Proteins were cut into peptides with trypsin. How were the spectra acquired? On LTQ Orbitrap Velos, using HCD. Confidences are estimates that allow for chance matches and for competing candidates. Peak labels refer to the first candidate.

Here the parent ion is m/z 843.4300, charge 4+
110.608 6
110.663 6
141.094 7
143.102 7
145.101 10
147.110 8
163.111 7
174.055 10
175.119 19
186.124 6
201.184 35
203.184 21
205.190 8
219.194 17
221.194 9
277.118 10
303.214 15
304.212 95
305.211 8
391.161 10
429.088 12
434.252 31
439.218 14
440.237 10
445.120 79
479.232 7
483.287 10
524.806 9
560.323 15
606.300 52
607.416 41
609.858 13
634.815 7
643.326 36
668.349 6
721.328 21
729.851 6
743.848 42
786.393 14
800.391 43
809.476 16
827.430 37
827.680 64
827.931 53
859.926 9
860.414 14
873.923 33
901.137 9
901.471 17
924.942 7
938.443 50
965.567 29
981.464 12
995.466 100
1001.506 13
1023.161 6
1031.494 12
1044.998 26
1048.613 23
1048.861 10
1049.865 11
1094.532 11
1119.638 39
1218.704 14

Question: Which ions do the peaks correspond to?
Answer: 175.119 = y1, 277.118 = internal-FE, 304.212 = y2^2, 305.211 = whole tag, 391.161 = internal-FEN, 434.252 = b1, 439.218 = b5^2, 479.232 = b6-17^2, 483.287 = y6^2, 606.300 = b3, 607.416 = y2, 634.815 = b8^2, 721.328 = b4, 743.848 = b9^2, 800.391 = b10^2, 809.476 = y4, 827.430 = prec-64^4, 827.680 = prec-64^4 iso1, 827.931 = prec-64^4 iso2, 873.923 = b11^2, 938.443 = b12^2, 965.567 = y6, 995.466 = b13^2, 1044.998 = b14^2, 1048.613 = y7-64, 1094.532 = b15^2, 1119.638 = y8-64, 1218.704 = y9-64

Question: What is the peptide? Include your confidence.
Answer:
#1 (itraq8)-EGDDRPFFW(diox)LFENVVAM(ox)GVSDK(itraq8)R (confidence 90%)

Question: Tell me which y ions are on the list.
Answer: y1, y2, y4 and y6.